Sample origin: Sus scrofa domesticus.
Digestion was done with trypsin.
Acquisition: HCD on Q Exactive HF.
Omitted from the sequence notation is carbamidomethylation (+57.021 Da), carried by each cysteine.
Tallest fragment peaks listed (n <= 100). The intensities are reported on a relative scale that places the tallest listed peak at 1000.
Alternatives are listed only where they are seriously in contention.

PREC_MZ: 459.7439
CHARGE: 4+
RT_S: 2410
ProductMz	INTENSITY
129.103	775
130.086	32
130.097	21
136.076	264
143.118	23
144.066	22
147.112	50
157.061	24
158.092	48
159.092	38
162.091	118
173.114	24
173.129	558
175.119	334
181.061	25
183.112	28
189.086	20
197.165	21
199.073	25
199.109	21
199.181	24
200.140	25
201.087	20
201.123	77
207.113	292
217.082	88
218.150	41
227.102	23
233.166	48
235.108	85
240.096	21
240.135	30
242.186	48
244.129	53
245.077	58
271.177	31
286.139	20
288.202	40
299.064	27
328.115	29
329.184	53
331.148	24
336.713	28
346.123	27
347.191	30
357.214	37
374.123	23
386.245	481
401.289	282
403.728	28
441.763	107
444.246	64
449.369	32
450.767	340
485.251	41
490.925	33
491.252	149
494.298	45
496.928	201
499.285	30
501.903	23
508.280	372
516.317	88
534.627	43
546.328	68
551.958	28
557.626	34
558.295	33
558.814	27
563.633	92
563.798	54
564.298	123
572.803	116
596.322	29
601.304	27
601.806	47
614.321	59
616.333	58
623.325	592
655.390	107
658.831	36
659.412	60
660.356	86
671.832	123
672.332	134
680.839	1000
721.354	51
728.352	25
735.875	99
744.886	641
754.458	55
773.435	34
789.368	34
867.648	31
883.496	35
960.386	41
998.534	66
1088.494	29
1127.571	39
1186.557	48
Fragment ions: 158.092 y1-NH3+ | 173.129 internal SL-CO | 175.119 y1+ | 183.112 internal SL-H2O | 189.086 internal DT-CO | 199.073 internal DT-H2O | 201.123 internal SL | 207.113 a2+ | 217.082 internal DT | 235.108 b2+ | 242.186 internal LK | 244.129 internal KD | 245.077 internal ED | 271.177 y2-NH3+ | 288.202 y2+ | 328.115 internal DTE-H2O | 336.713 y5++ | 346.123 internal DTE | 357.214 internal LKD | 374.123 internal EDE | 386.245 y6++ | 401.289 y3+ | 441.763 y7-H2O++ | 444.246 internal SLKD | 450.767 y7++ | 496.928 y12+++ | 499.285 y4-NH3+ | 508.280 y8++ | 516.317 y4+ | 534.627 y13+++ | 563.633 y14+++ | 563.798 y9-H2O++ | 572.803 y9++ | 614.321 y10-H2O++ | 623.325 y10++ | 655.390 y5-NH3+ | 671.832 y11-H2O++ | 672.332 y11-NH3++ | 680.839 y11++ | 735.875 y12-H2O++ | 744.886 y12++ | 754.458 y6-NH3+ | 883.496 y7-NH3+ | 998.534 y8-NH3+ | 1127.571 y9-NH3+
ID: FSLKDTEDEVRDIIR [0.99]
Mods: none | Chemical formula: C79H130N22O28 | Mass error: +2.2 ppm | Cleavages seen: 14 of 14 | Measured neutral mass: 1834.946 Da | Stretches of unproven order: none